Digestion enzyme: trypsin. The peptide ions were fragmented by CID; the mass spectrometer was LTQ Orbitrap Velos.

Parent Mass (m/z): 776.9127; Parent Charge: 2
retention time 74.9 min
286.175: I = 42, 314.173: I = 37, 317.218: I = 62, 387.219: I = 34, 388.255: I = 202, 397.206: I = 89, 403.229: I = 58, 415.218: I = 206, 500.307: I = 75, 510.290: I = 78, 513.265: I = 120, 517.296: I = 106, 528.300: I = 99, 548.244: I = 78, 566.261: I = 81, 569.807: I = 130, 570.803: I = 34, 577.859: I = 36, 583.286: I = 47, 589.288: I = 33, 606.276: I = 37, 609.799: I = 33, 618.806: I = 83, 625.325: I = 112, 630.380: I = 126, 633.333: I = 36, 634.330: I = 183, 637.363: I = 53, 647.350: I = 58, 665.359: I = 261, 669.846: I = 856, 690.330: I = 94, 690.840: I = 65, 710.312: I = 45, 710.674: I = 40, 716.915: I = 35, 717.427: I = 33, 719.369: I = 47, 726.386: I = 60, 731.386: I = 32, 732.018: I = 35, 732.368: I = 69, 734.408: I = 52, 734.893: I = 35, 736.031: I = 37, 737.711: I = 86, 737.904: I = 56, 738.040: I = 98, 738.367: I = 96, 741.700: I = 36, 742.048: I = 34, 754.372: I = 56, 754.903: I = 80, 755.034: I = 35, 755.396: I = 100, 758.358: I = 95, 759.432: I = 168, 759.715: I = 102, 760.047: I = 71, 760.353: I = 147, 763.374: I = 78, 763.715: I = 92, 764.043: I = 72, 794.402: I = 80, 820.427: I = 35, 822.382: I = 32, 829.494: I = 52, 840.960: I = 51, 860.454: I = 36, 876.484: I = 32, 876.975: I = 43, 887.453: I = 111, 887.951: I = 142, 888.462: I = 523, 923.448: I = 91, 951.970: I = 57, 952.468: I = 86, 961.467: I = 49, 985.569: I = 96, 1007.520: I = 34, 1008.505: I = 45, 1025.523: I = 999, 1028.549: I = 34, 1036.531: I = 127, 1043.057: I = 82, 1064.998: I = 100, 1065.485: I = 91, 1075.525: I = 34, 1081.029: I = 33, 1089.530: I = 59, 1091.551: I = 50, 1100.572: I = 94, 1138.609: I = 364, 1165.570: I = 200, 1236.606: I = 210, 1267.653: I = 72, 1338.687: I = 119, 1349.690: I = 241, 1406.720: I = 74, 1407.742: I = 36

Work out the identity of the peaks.
y3+ 317.218; y4+ 388.255; y5+ 517.296; y6+ 630.380; y8+ 888.462; y9+ 1025.523; y9++ 513.265; y10+ 1138.609; y10++ 569.807; y11+ 1267.653; y11++ 634.330; y12+ 1338.687; y12++ 669.846; y13++ 726.386; b3+ 286.175; b4+ 415.218; b5+ 528.300; b6+ 665.359; b7+ 794.402; b8+ 923.448; b9+ 1036.531; b10+ 1165.570; b10++ 583.286; b11+ 1236.606; b11++ 618.806; b12+ 1349.690; b13+ 1406.720; y9-H2O+ 1007.520; y9-NH3+ 1008.505; y11-H2O++ 625.325; b4-H2O+ 397.206; b5-H2O+ 510.290; b6-H2O+ 647.350; b11-H2O++ 609.799; a5+ 500.307; a6+ 637.363; internal LAE 314.173

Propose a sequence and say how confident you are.
TLAEIHEEIEALGK (confident)

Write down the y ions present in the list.
y3, y4, y5, y6, y8, y9, y10, y11, y12 and y13.

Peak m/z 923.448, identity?
For m/z 923.448, the assignment is b8+: the first 8 residues (TLAEIHEE), charge 1+.

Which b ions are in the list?
b3, b4, b5, b6, b7, b8, b9, b10, b11, b12 and b13.

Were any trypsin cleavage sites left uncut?
No missed sites.